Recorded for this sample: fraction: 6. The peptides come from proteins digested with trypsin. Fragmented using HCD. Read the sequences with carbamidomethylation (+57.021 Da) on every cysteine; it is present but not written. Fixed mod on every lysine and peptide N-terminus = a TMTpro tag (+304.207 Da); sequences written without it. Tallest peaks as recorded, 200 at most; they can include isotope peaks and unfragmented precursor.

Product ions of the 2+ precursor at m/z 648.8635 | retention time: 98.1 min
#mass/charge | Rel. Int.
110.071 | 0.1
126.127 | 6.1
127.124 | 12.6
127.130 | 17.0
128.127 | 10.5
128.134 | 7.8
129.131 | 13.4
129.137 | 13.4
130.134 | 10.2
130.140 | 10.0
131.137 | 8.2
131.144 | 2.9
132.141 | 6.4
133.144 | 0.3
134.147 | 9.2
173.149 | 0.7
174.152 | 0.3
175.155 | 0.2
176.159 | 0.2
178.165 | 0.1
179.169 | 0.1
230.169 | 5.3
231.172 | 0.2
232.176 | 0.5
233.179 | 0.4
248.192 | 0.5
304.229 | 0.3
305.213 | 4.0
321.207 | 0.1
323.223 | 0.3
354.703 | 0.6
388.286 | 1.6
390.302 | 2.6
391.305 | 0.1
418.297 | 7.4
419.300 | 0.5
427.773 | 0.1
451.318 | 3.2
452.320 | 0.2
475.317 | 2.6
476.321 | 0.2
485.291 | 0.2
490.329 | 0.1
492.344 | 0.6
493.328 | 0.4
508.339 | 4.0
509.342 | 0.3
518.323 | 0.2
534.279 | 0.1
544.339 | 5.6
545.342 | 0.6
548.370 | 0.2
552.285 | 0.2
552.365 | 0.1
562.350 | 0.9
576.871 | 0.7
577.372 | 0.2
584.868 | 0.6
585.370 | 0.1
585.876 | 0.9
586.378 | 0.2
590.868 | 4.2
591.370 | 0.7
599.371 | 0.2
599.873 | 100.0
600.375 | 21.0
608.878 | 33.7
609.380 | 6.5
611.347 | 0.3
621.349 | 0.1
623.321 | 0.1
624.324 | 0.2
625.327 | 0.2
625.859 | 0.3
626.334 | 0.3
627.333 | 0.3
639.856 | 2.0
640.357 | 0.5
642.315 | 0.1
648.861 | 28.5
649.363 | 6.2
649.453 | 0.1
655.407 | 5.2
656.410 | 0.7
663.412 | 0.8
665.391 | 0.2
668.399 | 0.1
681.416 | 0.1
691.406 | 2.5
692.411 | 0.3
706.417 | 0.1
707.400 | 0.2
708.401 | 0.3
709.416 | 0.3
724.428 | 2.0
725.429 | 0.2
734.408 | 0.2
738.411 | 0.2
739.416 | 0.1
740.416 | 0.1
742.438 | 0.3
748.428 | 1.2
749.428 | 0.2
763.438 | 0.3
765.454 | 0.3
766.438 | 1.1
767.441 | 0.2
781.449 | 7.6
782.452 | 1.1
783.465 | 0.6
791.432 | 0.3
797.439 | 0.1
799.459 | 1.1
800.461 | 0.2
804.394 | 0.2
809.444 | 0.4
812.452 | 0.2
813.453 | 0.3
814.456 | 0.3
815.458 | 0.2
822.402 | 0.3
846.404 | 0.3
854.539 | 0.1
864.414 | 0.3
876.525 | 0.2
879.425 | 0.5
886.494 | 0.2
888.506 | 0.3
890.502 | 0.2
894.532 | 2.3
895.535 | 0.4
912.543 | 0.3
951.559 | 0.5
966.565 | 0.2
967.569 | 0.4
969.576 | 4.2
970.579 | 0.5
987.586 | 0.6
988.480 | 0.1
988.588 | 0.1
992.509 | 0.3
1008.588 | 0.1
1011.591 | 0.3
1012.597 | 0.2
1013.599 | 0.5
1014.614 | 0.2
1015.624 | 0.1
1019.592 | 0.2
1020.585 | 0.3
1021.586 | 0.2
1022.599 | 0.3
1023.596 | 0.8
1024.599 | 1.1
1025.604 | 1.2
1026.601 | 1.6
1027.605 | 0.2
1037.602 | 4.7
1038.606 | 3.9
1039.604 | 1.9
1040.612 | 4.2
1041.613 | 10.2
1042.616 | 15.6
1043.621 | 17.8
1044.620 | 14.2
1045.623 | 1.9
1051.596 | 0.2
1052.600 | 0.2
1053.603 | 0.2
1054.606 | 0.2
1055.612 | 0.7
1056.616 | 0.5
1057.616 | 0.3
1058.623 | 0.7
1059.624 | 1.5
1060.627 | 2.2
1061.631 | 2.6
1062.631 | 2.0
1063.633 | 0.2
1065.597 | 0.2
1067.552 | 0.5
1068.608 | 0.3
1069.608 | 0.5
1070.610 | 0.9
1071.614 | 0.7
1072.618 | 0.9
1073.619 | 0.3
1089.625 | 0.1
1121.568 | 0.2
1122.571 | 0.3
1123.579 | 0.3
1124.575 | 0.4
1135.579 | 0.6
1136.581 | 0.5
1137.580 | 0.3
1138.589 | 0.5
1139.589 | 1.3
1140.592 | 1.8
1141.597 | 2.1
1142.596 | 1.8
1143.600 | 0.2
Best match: LGS(ph)RRPAR
P(correct): 0.45
Lower-ranked matches: another sequence or form - 0.55
Precursor neutral mass: 1295.712 Da
Peak identities: [(126.127, "reporter"), (127.124, "reporter"), (127.130, "reporter"), (128.127, "reporter"), (128.134, "reporter"), (129.131, "reporter"), (129.137, "reporter"), (130.134, "reporter"), (130.140, "reporter"), (131.137, "reporter"), (131.144, "reporter"), (132.141, "reporter"), (133.144, "reporter"), (134.147, "reporter"), (305.213, "tag ion"), (390.302, "a1"), (391.305, "a1 M+1"), (418.297, "b1"), (419.300, "b1 M+1"), (475.317, "b2"), (476.321, "b2 M+1"), (544.339, "b3-H3PO4"), (545.342, "b3-H3PO4 M+1"), (599.873, "precursor-H3PO4²⁺"), (600.375, "precursor-H3PO4²⁺ M+1"), (639.856, "precursor-H2O²⁺"), (640.357, "precursor-H2O²⁺ M+1"), (642.315, "b3"), (648.861, "precursor²⁺"), (649.363, "precursor²⁺ M+1"), (655.407, "y5"), (656.410, "y5 M+1"), (724.428, "y6-H3PO4"), (725.429, "y6-H3PO4 M+1"), (781.449, "y7-H3PO4"), (782.452, "y7-H3PO4 M+1"), (804.394, "y6-H2O"), (822.402, "y6"), (879.425, "y7")]